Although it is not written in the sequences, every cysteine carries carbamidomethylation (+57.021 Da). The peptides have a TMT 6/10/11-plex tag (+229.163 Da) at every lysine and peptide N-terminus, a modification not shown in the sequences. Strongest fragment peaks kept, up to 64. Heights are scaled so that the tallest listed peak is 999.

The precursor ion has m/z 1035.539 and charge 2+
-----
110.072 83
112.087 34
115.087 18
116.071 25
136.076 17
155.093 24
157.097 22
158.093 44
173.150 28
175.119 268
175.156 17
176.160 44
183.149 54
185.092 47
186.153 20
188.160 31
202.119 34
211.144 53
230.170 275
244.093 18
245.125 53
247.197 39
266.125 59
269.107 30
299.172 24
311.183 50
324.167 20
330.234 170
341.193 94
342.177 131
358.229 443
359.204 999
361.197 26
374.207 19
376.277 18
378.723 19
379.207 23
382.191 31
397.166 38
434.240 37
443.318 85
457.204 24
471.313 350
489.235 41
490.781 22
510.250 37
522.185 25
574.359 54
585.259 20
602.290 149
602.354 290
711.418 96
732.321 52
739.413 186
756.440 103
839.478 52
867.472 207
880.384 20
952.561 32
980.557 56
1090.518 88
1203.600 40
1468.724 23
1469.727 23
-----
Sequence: QLMHQLPIYDQDPSR
Match confidence: 0.99
Chemical formula: C88[13C]4H145N24[15N]O27S; Monoisotopic mass: 2069.0567 Da; Matched intensity: 89%; Taxon: Mus musculus; Neutral mass: 2069.063 Da
Explained peaks:
175.12	y1+ +R
359.20	y3+ +PS
602.29	y5+ +QD
880.38	y7+ +YD
1090.52	y9+ +PI
1203.60	y10+ +L
1468.72	y12+ +HQ
358.23	b1+ +Q
471.31	b2+ +L
602.35	b3+ +M
739.41	b4+ +H
867.47	b5+ +Q
980.56	b6+ +L
158.09	y1-NH3+
245.13	y2-NH3+
341.19	y3-H2O+
342.18	y3-NH3+
457.20	y4-NH3+
585.26	y5-NH3+
330.23	a1+
443.32	a2+
574.36	a3+
711.42	a4+
839.48	a5+
952.56	a6+
157.10	int PS-CO
183.15	int LP-CO
185.09	int PS
211.14	int LP
244.09	int DQ
266.13	int HQ
269.11	int MH
374.21	int PIY
379.21	int HQL
382.19	int LMH
397.17	int MHQ
489.24	int PIYD
510.25	int LMHQ
522.19	int YDQD
732.32	int PIYDQD
110.07	H immonium
112.09	R-NH3 immonium
136.08	Y immonium
230.17	intact tag
1469.73	y12+ isotope

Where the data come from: Sample origin: Mus musculus. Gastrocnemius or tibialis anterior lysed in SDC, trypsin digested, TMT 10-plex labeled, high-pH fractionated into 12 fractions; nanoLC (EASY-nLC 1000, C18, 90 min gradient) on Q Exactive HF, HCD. Sample details: material: skeletal muscle. Digestion protease: trypsin. Recorded on Q Exactive HF.